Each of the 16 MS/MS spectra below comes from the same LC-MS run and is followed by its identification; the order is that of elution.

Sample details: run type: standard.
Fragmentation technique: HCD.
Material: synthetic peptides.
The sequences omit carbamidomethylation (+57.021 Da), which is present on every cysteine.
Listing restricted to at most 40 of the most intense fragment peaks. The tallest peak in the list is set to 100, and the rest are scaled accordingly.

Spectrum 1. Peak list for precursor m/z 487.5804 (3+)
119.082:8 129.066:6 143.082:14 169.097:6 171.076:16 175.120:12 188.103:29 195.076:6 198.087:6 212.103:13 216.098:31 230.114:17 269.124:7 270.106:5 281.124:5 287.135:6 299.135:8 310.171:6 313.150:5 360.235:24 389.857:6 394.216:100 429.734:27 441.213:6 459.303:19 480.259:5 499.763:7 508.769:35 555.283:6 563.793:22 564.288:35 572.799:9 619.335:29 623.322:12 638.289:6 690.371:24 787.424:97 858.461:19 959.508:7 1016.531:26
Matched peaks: y1 +R = 175.120, y3 +GK = 360.235, y4 +V = 459.303, y5 +C = 619.335, y5²⁺ = 310.171, y6 +A = 690.371, y7 +P = 787.424, y7²⁺ = 394.216, y8 +A = 858.461, y8²⁺ = 429.734, y9 +T = 959.508, y9²⁺ = 480.259, y10 +G = 1016.531, y10²⁺ = 508.769, y11²⁺ +Q = 572.799, y12²⁺ +T = 623.322, b2 +NT = 216.098, y10-H2O²⁺ = 499.763, y11-H2O²⁺ = 563.793, y11-NH3²⁺ = 564.288, b2-H2O = 198.087, b3-H2O = 299.135, a2 = 188.103, int AP = 169.097, int TQ-H2O = 212.103, int TQ = 230.114, int TQG-H2O = 269.124, int TQG = 287.135
Possible sequences:
#1 NTTQGTAPACVGKR, 99%

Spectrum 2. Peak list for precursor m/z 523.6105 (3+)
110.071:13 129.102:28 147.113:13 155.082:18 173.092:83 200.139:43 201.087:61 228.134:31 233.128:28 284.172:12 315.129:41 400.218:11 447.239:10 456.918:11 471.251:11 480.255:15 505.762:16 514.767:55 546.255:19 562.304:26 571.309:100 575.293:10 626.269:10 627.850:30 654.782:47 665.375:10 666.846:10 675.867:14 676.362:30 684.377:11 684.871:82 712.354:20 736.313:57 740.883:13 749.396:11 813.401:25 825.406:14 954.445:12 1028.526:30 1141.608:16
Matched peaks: y1 +K = 147.113, y2 +H = 284.172, y3 +Y = 447.239, y4 +Q = 575.293, y5 +H = 712.354, y6 +T = 813.401, y7²⁺ +K = 471.251, y8 +S = 1028.526, y8²⁺ = 514.767, y9 +I = 1141.608, y9²⁺ = 571.309, y10²⁺ +I = 627.850, y11²⁺ +N = 684.871, y11³⁺ = 456.918, y12²⁺ +E = 749.396, b2 +AE = 201.087, b3 +N = 315.129, y1-H2O = 129.102, y8-H2O²⁺ = 505.762, y9-H2O²⁺ = 562.304, y11-H2O²⁺ = 675.867, y11-NH3²⁺ = 676.362, y12-NH3²⁺ = 740.883, a2 = 173.092, int NI-CO = 200.139, int NI = 228.134, imm(H) = 110.071
Possible sequences:
#1 AENIISKTHQYHK, 99%

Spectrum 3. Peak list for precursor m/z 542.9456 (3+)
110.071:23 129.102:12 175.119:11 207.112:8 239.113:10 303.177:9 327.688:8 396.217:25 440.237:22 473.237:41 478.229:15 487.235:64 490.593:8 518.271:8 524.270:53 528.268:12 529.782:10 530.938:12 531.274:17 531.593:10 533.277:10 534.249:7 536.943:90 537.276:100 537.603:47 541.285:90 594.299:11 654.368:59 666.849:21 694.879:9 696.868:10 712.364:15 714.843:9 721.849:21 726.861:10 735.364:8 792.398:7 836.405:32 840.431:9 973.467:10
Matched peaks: y1 +R = 175.119, y2 +Q = 303.177, y3 +H = 440.237, y4 +T = 541.285, y5 +L = 654.368, y5²⁺ = 327.688, y6²⁺ +H = 396.217, y11²⁺ = 696.868, b6 = 735.364, b7 +T = 836.405, b8 +H = 973.467, b8²⁺ = 487.235, b10²⁺ +LT = 594.299, b12²⁺ +HQ = 726.861, b8-H2O²⁺ = 478.229, a2 = 207.112, precursor-H2O³⁺ = 536.943, precursor-NH3³⁺ = 537.276, int TH = 239.113, imm(H) = 110.071
Possible sequences:
#1 SFRWASTHLTHQR, 99%

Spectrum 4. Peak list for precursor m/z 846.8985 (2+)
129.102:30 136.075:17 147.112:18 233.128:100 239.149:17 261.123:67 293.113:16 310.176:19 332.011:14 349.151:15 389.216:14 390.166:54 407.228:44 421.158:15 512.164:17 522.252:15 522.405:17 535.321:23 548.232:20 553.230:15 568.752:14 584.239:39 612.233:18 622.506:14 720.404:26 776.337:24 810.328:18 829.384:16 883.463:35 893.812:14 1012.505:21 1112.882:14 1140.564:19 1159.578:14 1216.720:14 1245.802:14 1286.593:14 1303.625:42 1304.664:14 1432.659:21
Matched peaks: y1 +K = 147.112, y2 +Y = 310.176, y3 +P = 407.228, y4 +K = 535.321, y6 +GQ = 720.404, y7 +Y = 883.463, y8 +E = 1012.505, y9 +Q = 1140.564, y10 +Y = 1303.625, y11 +E = 1432.659, b2 +PY = 261.123, b3 +E = 390.166, b4 +Y = 553.230, b6 +QE = 810.328, y1-H2O = 129.102, y3-H2O = 389.216, a2 = 233.128, int YE = 293.113, int YGQ = 349.151, imm(Y) = 136.075
Possible sequences:
#1 PYEYQEYGQKPYK, 99%

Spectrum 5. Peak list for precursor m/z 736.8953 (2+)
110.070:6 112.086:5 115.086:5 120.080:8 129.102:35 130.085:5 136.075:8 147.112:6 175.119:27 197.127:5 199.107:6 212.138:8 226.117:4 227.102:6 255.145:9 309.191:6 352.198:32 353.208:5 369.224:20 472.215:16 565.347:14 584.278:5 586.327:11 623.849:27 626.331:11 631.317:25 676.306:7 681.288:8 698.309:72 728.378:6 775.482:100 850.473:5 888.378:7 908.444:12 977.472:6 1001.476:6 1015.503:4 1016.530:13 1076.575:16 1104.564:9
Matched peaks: y1 +R = 175.119, y3 +PP = 369.224, y5 +PV = 565.347, y7 +PI = 775.482, y11²⁺ = 623.849, b2 +PE = 227.102, b6 = 698.309, b8 +PI = 908.444, b10 +PV = 1104.564, y2-NH3 = 255.145, y3-NH3 = 352.198, b6-NH3 = 681.288, a2 = 199.107, a10 = 1076.575, precursor-NH3²⁺ = 728.378, int PV = 197.127, int ARED = 472.215, imm(R-NH3) = 112.086
Possible sequences:
#1 PEAREDPIPVPPR, 90%

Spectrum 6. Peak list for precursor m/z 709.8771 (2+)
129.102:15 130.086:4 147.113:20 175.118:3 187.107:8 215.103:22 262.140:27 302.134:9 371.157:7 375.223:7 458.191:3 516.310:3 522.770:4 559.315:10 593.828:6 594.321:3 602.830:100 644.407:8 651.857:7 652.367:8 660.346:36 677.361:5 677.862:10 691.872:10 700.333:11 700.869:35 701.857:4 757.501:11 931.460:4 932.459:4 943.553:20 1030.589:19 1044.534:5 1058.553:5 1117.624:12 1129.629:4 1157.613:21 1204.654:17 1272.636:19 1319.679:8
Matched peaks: y1 +K = 147.113, y2 +D = 262.140, y3 +I = 375.223, y5 +RL = 644.407, y6 +I = 757.501, y8 +GE = 943.553, y9 +S = 1030.589, y10 +S = 1117.624, y10²⁺ = 559.315, y11 +S = 1204.654, y11²⁺ = 602.830, y12 +D = 1319.679, y12²⁺ = 660.346, b2 +VD = 215.103, b3 +S = 302.134, b9 = 931.460, b10 +L = 1044.534, b10²⁺ = 522.770, b11 +I = 1157.613, b12 +D = 1272.636, y1-H2O = 129.102, y1-NH3 = 130.086, y11-H2O²⁺ = 593.828, y11-NH3²⁺ = 594.321, b4-H2O = 371.157, b5-H2O = 458.191, a2 = 187.107, a11 = 1129.629, precursor-H2O²⁺ = 700.869, b9 M+1 = 932.459
Possible sequences:
#1 VDSSSGEIRLIDK, 99%

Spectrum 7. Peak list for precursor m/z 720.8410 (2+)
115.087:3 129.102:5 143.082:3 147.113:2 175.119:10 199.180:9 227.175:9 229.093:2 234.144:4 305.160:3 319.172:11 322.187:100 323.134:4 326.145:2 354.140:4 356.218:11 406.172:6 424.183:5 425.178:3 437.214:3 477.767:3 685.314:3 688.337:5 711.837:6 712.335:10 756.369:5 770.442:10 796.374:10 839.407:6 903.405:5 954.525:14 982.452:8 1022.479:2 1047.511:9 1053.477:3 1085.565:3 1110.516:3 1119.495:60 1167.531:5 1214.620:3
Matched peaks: y1 +R = 175.119, y2 +F = 322.187, y3 +D = 437.214, b2 +AA = 143.082, b11 = 1119.495, y2-NH3 = 305.160, y6-NH3 = 796.374, y7-NH3 = 982.452, y9-NH3 = 1110.516, y10-NH3 = 1167.531, b5-NH3 = 354.140, b6-NH3 = 425.178, a2 = 115.087, precursor-H2O²⁺ = 711.837, precursor-NH3²⁺ = 712.335, int NGG = 229.093
Possible sequences:
#1 AANGGAWGYRDFR, 90%

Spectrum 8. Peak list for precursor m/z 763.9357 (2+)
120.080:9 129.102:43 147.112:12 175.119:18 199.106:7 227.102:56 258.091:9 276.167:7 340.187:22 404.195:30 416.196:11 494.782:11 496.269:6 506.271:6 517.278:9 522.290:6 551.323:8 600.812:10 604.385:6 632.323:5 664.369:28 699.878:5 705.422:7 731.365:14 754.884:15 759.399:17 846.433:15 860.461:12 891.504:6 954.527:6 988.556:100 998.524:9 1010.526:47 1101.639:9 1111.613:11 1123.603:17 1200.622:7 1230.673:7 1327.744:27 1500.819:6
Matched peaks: y1 +K = 147.112, y5 = 604.385, y6 +T = 705.422, y7 +W = 891.504, y8 +P = 988.556, y8²⁺ = 494.782, y9 +I = 1101.639, y9²⁺ = 551.323, y10 +E = 1230.673, y11 +P = 1327.744, y11²⁺ = 664.369, b9 = 1010.526, b10 +L = 1123.603, y1-H2O = 129.102, b5-NH3 = 522.290, int PE-CO = 199.106, int PE = 227.102, int PEI = 340.187
Possible sequences:
#1 AKPEIPWTSLTRK, 99%

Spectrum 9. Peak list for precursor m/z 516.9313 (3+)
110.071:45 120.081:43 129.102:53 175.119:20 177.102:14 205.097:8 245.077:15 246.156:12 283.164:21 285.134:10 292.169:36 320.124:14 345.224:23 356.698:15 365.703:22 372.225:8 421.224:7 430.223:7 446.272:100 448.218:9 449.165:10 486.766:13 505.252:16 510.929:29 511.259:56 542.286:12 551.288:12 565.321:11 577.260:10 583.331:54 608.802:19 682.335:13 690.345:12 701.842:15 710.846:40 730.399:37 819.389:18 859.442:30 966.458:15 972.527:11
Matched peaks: y1 +R = 175.119, y2 +A = 246.156, y3 +V = 345.224, y4 +T = 446.272, y5 +H = 583.331, y5²⁺ = 292.169, y6 +F = 730.399, y6²⁺ = 365.703, y7 +E = 859.442, y7²⁺ = 430.223, y8 +L = 972.527, y8²⁺ = 486.766, y9²⁺ +E = 551.288, y10²⁺ +D = 608.802, y11²⁺ +F = 682.335, y12²⁺ +G = 710.846, b4 = 448.218, b5 +E = 577.260, b6 +L = 690.345, b7 +E = 819.389, b8 +F = 966.458, y5-H2O = 565.321, y5-H2O²⁺ = 283.164, y6-H2O²⁺ = 356.698, y7-H2O²⁺ = 421.224, y9-H2O²⁺ = 542.286, y12-H2O²⁺ = 701.842, precursor-H2O³⁺ = 510.929, precursor-NH3³⁺ = 511.259, int GF-CO = 177.102, int GF = 205.097, int DE = 245.077, int FH = 285.134, int GFD = 320.124, int GFDE = 449.165, imm(H) = 110.071, imm(F) = 120.081
Possible sequences:
#1 KGFDELEFHTVAR, 99%

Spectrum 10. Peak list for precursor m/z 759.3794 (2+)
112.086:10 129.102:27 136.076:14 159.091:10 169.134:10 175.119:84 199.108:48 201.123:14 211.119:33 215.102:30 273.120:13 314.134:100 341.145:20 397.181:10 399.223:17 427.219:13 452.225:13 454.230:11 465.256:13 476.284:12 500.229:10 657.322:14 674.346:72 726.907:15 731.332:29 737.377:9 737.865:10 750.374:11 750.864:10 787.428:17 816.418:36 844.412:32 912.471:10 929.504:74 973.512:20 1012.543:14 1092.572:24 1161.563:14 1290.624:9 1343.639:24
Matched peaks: y1 +R = 175.119, y6 = 674.346, y7 +I = 787.428, y8 +W = 973.512, y10 +GM = 1161.563, y11 +E = 1290.624, b6 = 731.332, b7 +I = 844.412, b12 = 1343.639, y2-NH3 = 273.120, y6-NH3 = 657.322, b2-NH3 = 211.119, b4-NH3 = 397.181, a7 = 816.418, precursor-H2O²⁺ = 750.374, precursor-NH3²⁺ = 750.864, imm(R-NH3) = 112.086, imm(W) = 159.091
Possible sequences:
#1 AREGMWIPVSTDR, 99%

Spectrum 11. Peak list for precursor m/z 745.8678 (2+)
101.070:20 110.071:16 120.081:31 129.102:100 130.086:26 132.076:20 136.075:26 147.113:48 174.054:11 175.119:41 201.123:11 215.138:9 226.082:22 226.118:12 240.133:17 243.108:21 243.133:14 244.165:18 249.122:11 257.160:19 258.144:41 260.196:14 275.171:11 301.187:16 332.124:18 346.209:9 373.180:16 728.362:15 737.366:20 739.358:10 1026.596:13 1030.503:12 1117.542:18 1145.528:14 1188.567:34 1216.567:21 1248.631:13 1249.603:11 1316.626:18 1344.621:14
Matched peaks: y1 +K = 147.113, y2 +Q = 275.171, y3 +A = 346.209, y12 = 1248.631, b2 +NQ = 243.108, b11 = 1145.528, b12 +A = 1216.567, b13 +Q = 1344.621, y1-H2O = 129.102, y1-NH3 = 130.086, y2-H2O = 257.160, y2-NH3 = 258.144, b2-NH3 = 226.082, a11 = 1117.542, a12 = 1188.567, a13 = 1316.626, imm(Q) = 101.070
Possible sequences:
#1 NQGQARTNSTSAQK, 90%

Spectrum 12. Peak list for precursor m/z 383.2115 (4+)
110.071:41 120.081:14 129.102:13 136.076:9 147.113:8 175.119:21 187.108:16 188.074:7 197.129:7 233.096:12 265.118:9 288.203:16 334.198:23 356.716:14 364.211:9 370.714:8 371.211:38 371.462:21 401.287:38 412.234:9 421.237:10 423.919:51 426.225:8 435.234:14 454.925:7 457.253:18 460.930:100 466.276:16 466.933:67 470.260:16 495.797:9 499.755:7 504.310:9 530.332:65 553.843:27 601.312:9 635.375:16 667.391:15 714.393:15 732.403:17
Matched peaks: y1 +R = 175.119, y2 +I = 288.203, y3 +L = 401.287, y4 +E = 530.332, y5 +H = 667.391, y5²⁺ = 334.198, y8²⁺ +RAL = 504.310, y9²⁺ +V = 553.843, y10²⁺ +Y = 635.375, y10³⁺ = 423.919, y11³⁺ +E = 466.933, y8-NH3²⁺ = 495.797, a2 = 233.096, imm(H) = 110.071, imm(Y) = 136.076
Possible sequences:
#1 MEYVRALHELIR, 99%

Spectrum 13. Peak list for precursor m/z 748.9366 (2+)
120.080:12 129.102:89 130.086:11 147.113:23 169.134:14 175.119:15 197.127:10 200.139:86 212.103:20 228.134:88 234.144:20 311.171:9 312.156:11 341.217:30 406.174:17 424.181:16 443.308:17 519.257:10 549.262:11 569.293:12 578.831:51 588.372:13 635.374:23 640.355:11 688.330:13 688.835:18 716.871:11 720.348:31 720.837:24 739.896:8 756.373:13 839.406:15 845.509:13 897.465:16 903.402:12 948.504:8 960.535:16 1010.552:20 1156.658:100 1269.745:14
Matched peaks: y1 +K = 147.113, y5 = 588.372, y8 +SAV = 845.509, y9 +D = 960.535, y11 +PV = 1156.658, y11²⁺ = 578.831, y12 +L = 1269.745, y12²⁺ = 635.374, b2 +NI = 228.134, b3 +L = 341.217, y1-H2O = 129.102, y1-NH3 = 130.086, a2 = 200.139, int PV-CO = 169.134, int PV = 197.127, int PVD = 312.156, int PVDSAV = 569.293
Possible sequences:
#1 NILPVDSAVKEAIK, 90%

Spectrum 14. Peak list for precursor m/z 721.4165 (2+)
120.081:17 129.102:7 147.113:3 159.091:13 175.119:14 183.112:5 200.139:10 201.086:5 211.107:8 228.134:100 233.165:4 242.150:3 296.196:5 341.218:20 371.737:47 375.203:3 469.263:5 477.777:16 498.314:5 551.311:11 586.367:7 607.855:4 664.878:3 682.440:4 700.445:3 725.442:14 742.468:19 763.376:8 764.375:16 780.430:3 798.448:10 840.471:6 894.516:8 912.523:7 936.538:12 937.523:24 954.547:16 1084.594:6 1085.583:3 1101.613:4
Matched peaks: y1 +R = 175.119, y7 = 742.468, y7²⁺ = 371.737, y9 +PD = 954.547, y9²⁺ = 477.777, y10 +F = 1101.613, y10²⁺ = 551.311, y11²⁺ +I = 607.855, y12²⁺ +N = 664.878, b2 +LN = 228.134, b3 +I = 341.218, y4-NH3 = 498.314, y7-NH3 = 725.442, y8-NH3 = 840.471, y9-H2O = 936.538, y9-NH3 = 937.523, y9-NH3²⁺ = 469.263, y10-NH3 = 1084.594, b2-NH3 = 211.107, a2 = 200.139, int GIA = 242.150, int NIF = 375.203, imm(F) = 120.081
Possible sequences:
#1 LNIFPDGGIARLR, 99%

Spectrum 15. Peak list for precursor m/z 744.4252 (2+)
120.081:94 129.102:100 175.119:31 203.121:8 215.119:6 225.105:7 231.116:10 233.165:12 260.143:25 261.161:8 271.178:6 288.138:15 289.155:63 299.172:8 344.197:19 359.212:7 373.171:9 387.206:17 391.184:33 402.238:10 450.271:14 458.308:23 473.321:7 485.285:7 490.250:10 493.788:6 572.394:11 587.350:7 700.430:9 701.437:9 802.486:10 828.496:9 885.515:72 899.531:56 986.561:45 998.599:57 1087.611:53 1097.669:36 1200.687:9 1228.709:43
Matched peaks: y1 +R = 175.119, y4 +GIL = 458.308, y5 +E = 587.350, y6 +L = 700.430, y7 +Q = 828.496, y8 +G = 885.515, y9 +I = 998.599, y10 +V = 1097.669, y11 +M = 1228.709, b2 +MK = 260.143, b3 +M = 391.184, b4 +V = 490.250, y2-NH3 = 271.178, b3-H2O = 373.171, int IGQ = 299.172, int MVI = 344.197, int KMV = 359.212
Possible sequences:
#1 MKMVIGQLEGILR, 99%

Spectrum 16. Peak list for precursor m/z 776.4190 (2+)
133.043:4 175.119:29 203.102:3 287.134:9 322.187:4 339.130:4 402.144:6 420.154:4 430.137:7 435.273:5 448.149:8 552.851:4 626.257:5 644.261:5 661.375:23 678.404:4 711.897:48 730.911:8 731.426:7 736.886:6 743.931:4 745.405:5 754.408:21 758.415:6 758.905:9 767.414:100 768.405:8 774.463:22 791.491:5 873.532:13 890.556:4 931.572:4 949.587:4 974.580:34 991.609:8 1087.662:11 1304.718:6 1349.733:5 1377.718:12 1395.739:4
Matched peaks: y1 +R = 175.119, y2 +F = 322.187, y3 +L = 435.273, y5 +SR = 678.404, y6 +L = 791.491, y7 +V = 890.556, y8 +T = 991.609, y9²⁺ +I = 552.851, y11²⁺ +GC = 661.375, y12²⁺ +T = 711.897, b4 = 448.149, b12 = 1377.718, y6-NH3 = 774.463, y7-NH3 = 873.532, y8-NH3 = 974.580, y9-NH3 = 1087.662, y11-NH3 = 1304.718, b4-H2O = 430.137, a2 = 203.102, a4 = 420.154, a12 = 1349.733, precursor-H2O²⁺ = 767.414, imm(C(cam)) = 133.043
Possible sequences:
#1 ETGCITVLSRLFR, 99%